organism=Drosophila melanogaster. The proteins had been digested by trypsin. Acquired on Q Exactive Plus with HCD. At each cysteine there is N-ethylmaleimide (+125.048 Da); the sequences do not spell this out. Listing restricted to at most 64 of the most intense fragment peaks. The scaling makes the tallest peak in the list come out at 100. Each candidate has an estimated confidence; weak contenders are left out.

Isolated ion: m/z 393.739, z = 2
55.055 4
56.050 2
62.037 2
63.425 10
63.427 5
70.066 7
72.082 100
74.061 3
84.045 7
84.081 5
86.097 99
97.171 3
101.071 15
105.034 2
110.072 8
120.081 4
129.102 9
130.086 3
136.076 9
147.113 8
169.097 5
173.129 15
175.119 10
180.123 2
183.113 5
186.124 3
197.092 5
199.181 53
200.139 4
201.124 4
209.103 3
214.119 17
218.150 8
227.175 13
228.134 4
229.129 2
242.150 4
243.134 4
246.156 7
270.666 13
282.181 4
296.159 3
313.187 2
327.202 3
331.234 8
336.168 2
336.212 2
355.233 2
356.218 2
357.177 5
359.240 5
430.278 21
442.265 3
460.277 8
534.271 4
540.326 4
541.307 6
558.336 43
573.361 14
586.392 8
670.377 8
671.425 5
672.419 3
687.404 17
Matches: {"VNIEIAK": "99%"}
Molecular formula: C35H63N9O11; Theoretical neutral mass: 785.4647 Da; Matched intensity: 52%; Bond coverage: 6 of 6; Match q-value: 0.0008; From protein: Intermembrane lipid transfer protein Vps13 (Vps13, A1Z713); Protein's organism: Drosophila melanogaster
Assignments: y1 +K at 147.113, y2 +A at 218.150, y3 +I at 331.234, y4 +E at 460.277, y5 +I at 573.361, y6 +N at 687.404, b2 +VN at 214.119, b3 +I at 327.202, y1-H2O at 129.102, y1-NH3 at 130.086, y2-H2O at 200.139, y2-NH3 at 201.124, y4-H2O at 442.265, y6-NH3 at 670.377, b2-NH3 at 197.092, a2 at 186.124, int. NI at 228.134, int. IE at 243.134, int. IEI at 356.218, int. NIE at 357.177, imm(V) at 72.082, imm(E-H2O) at 84.045, imm(K-NH3) at 84.081, imm(L/I) at 86.097
Looks chimeric with: LLQAIAR [z=2] - y1 at 175.119, b2 at 227.175, y2 at 246.156, b3 at 355.233, y3 at 359.240, y4 at 430.278, y5 at 558.336, y6 at 671.425